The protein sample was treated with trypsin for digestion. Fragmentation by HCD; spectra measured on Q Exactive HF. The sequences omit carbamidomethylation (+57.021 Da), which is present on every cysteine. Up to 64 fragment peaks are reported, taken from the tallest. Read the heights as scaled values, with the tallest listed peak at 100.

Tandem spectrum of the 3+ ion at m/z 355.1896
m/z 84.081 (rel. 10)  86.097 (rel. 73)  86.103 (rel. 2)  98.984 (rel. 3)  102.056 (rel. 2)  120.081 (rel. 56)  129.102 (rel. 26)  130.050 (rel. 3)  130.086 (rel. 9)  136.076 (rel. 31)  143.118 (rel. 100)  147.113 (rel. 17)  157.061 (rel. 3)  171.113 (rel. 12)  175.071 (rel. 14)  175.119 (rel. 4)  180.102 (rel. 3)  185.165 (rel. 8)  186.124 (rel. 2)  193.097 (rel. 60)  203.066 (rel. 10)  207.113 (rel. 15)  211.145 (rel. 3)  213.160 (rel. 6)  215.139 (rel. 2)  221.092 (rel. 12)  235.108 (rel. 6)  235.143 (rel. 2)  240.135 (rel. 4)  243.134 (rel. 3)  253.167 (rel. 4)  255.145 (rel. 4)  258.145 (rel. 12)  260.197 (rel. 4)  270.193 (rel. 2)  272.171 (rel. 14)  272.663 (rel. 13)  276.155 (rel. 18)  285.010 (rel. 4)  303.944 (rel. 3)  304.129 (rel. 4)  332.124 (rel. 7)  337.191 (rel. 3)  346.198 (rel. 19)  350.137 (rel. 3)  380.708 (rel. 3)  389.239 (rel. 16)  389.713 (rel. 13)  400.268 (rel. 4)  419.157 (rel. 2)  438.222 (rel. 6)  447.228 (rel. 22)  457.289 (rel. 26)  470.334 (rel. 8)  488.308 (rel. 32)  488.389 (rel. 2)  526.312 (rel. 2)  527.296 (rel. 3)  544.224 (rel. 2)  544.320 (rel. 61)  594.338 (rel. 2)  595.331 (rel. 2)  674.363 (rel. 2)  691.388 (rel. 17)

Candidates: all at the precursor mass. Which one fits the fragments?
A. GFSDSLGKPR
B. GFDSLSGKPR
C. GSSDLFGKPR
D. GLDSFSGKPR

Option D. Number of matched b and y ions: 4 for A, 6 for B, 4 for C and 11 for D.

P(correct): 99%
Peak assignments: 84.081 (immonium K-NH3), 86.097 (immonium L/I), 120.081 (immonium F), 143.118 (a2), 171.113 (b2), 175.071 (internal DS-CO), 175.119 (y1), 186.124 (internal GK), 203.066 (internal DS), 207.113 (internal SF-CO), 235.108 (internal SF), 255.145 (y2-NH3), 258.145 (a3), 272.171 (y2), 272.663 (y5++), 332.124 (internal DSF-H2O), 337.191 (y6-H2O++), 346.198 (y6++), 350.137 (internal DSF), 380.708 (y7-H2O++), 389.713 (y7++), 400.268 (y3), 438.222 (y8-H2O++), 447.228 (y8++), 457.289 (y4), 526.312 (y5-H2O), 527.296 (y5-NH3), 544.320 (y5), 674.363 (y6-NH3), 691.388 (y6)